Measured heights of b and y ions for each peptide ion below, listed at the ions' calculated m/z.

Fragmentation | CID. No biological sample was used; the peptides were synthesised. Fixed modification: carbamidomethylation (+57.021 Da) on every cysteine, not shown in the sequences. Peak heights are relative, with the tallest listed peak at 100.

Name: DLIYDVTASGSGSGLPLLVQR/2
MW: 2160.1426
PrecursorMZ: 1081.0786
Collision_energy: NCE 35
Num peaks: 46
303.178 1 y2
342.202 1 b3
402.246 7 y3
505.266 1 b4
515.330 9 y4
520.317 1 y10^2
563.833 1 y11^2
592.343 1 y12^2
620.293 1 b5
628.414 1 y5
635.859 1 y13^2
671.378 1 y14^2
719.361 4 b6
725.467 100 y6
771.436 1 y16^2
820.409 4 b7
828.949 1 y17^2
838.551 6 y7
891.446 6 b8
895.572 14 y8
910.481 3 y18^2
967.023 1 y19^2
978.478 7 b9
982.604 7 y9
1023.565 1 y20^2
1035.499 2 b10
1039.626 13 y10
1122.531 4 b11
1126.658 7 y11
1179.553 1 b12
1183.679 16 y12
1266.585 6 b13
1270.711 19 y13
1323.606 4 b14
1341.749 7 y14
1436.690 40 b15
1442.796 7 y15
1533.743 1 b16
1541.865 1 y16
1646.827 4 b17
1656.891 2 y17
1759.911 6 b18
1819.955 1 y18
1858.980 5 b19
1933.039 1 y19
1987.038 1 b20

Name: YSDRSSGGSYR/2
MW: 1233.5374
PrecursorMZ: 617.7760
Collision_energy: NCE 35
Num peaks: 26
175.119 4 y1
251.103 3 b2
338.182 2 y2
357.164 1 y7^2
366.130 1 b3
377.162 1 b7^2
405.672 2 b8^2
425.214 2 y3
435.215 100 y8^2
449.188 1 b9^2
482.236 4 y4
492.728 8 y9^2
522.231 10 b4
530.720 1 b10^2
536.244 4 y10^2
539.257 11 y5
609.263 56 b5
626.289 10 y6
696.295 4 b6
713.321 31 y7
753.316 2 b7
810.338 6 b8
869.422 1 y8
897.370 10 b9
1060.433 14 b10
1071.481 1 y10

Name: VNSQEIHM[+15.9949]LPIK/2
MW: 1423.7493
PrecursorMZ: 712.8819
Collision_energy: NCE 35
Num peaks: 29
214.119 3 b2
260.197 3 y2
301.151 6 b3
357.250 47 y3
377.718 2 y6^2
429.209 2 b4
434.260 5 y7^2
470.334 19 y4
478.219 4 b8^2
534.761 12 b9^2
558.252 25 b5
562.810 15 y9^2
583.287 26 b10^2
606.326 100 y10^2
617.369 43 y5
639.829 7 b11^2
663.348 36 y11^2
671.336 27 b6
754.428 85 y6
808.395 24 b7
867.512 42 y7
955.430 25 b8
996.555 41 y8
1068.514 60 b9
1124.613 12 y9
1165.567 9 b10
1211.645 11 y10
1278.651 19 b11
1325.688 3 y11

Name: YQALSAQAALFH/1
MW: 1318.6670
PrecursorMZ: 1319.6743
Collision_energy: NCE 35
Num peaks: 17
416.229 4 y3
476.250 3 b4
487.266 10 y4
558.303 20 y5
563.282 3 b5
634.320 4 b6
686.362 9 y6
757.399 18 y7
762.378 10 b7
833.415 18 b8
844.431 29 y8
904.452 51 b9
957.515 18 y9
1017.536 57 b10
1028.552 33 y10
1156.611 1 y11
1164.605 100 b11

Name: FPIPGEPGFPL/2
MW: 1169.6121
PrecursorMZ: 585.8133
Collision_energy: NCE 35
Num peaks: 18
229.155 59 y2
245.128 2 b2
358.213 7 b3
376.223 1 y3
433.245 2 y4
455.265 11 b4
512.287 3 b5
530.297 27 y5
641.329 23 b6
659.340 1 y6
716.361 1 y7
738.382 1 b7
795.404 2 b8
813.414 8 y8
926.498 2 y9
942.472 100 b9
1023.551 1 y10
1039.525 1 b10

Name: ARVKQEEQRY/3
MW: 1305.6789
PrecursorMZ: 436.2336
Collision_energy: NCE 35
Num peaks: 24
182.081 5 y1
228.146 34 b2
228.158 34 b4^2
233.624 1 y3^2
292.187 38 b5^2
298.145 1 y4^2
327.214 26 b3
338.182 21 y2
356.709 29 b6^2
421.230 47 b7^2
426.696 15 y6^2
455.309 100 b4
466.241 78 y3
485.259 2 b8^2
490.743 7 y7^2
540.278 22 y8^2
563.310 9 b9^2
583.367 11 b5
595.283 68 y4
618.328 1 y9^2
712.410 1 b6
724.326 60 y5
841.453 1 b7
852.385 4 y6

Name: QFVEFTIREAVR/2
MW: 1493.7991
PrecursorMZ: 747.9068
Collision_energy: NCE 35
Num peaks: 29
274.187 7 y2
276.134 18 b2
345.224 87 y3
372.230 4 y6^2
375.203 21 b3
422.754 4 y7^2
474.267 57 y4
496.288 1 y8^2
504.245 11 b4
511.277 2 b8^2
560.809 4 y9^2
575.798 8 b9^2
610.343 29 y10^2
611.317 14 b10^2
630.368 15 y5
660.851 15 b11^2
683.878 26 y11^2
743.452 1 y6
752.361 1 b6
844.500 12 y7
865.445 3 b7
991.568 25 y8
1021.547 18 b8
1120.611 13 y9
1150.589 64 b9
1219.679 9 y10
1221.626 18 b10
1320.695 100 b11
1366.748 1 y11

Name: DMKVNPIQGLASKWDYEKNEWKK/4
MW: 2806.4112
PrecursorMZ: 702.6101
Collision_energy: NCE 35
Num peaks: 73
231.147 1 y3^2
247.075 1 b2
275.208 1 y2
278.161 1 y6^3
294.644 1 b5^2
295.668 1 y4^2
321.175 2 y7^3
343.171 12 b6^2
352.690 2 y5^2
375.170 2 b3
399.713 4 b7^2
416.737 3 y6^2
461.287 7 y3
461.587 7 b13^3
463.742 3 b8^2
474.238 11 b4
475.898 2 y10^3
481.259 3 y7^2
492.253 7 b9^2
518.596 5 y11^3
547.607 1 y12^3
548.795 3 b10^2
561.956 4 b15^3
562.790 20 y8^2
571.286 11 y13^3
584.313 3 b11^2
588.281 47 b5
590.330 9 y4
616.310 3 b16^3
620.304 8 y9^2
627.988 14 y15^3
659.324 14 b17^3
670.674 24 y16^3
685.334 31 b6
691.877 15 b13^2
704.373 1 y5
708.369 1 y17^3
740.720 34 y18^3
777.391 11 y11^2
778.734 38 y19^3
783.051 6 b20^3
784.916 8 b14^2
798.418 19 b7
820.907 21 y12^2
832.468 9 y6
842.430 19 b15^2
845.078 19 b21^3
854.455 33 y21^3
856.426 39 y13^2
887.776 64 b22^3
912.968 10 y14^2
923.961 10 b16^2
926.476 5 b8
941.478 91 y15^2
961.510 4 y7
983.498 6 b9
988.483 10 b17^2
1005.508 100 y16^2
1052.530 2 b18^2
1062.050 2 y17^2
1096.582 2 b10
1110.576 3 y18^2
1124.573 3 y8
1167.598 2 y19^2
1167.619 2 b11
1174.073 2 b20^2
1217.132 1 y20^2
1239.600 1 y9
1254.651 1 b12
1331.160 1 b22^2
1425.680 1 y10
1640.807 1 y12
1683.852 1 b15

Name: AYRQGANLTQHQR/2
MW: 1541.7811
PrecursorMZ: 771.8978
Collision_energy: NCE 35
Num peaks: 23
235.108 8 b2
303.178 39 y2
324.167 2 b6^2
391.209 72 b3
440.236 19 y3
512.768 20 y9^2
519.267 22 b4
568.295 29 y4
647.326 11 b6
669.343 53 y5
684.842 75 b12^2
736.379 40 y12^2
761.369 14 b7
782.427 49 y6
874.453 33 b8
896.470 15 y7
967.507 51 y8
975.501 41 b9
1024.528 42 y9
1103.559 53 b10
1152.587 100 y10
1240.618 32 b11
1368.677 66 b12

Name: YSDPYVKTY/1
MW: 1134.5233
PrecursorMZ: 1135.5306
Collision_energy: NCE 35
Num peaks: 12
366.130 1 b3
411.224 15 y3
463.182 2 b4
510.292 8 y4
626.246 10 b5
673.356 1 y5
725.314 84 b6
770.408 100 y6
853.409 11 b7
885.435 5 y7
954.457 48 b8
972.467 2 y8

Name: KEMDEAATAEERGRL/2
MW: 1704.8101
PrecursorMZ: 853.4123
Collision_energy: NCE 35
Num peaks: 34
258.145 2 b2
288.203 1 y2
345.224 1 y3
388.168 1 b7^2
389.185 6 b3
466.251 1 y8^2
474.211 1 b9^2
501.326 8 y4
504.212 29 b4
537.289 1 y10^2
603.253 8 b11^2
630.368 17 y5
633.255 3 b5
659.323 4 y12^2
681.304 7 b12^2
704.292 13 b6
759.411 2 y6
775.329 3 b7
787.865 100 b14^2
789.365 17 y14^2
830.448 2 y7
876.377 4 b8
931.496 1 y8
947.414 2 b9
1002.533 1 y9
1073.570 1 y10
1076.456 15 b10
1202.612 26 y11
1205.499 4 b11
1317.639 7 y12
1361.600 1 b12
1418.622 1 b13
1448.680 7 y13
1577.722 8 y14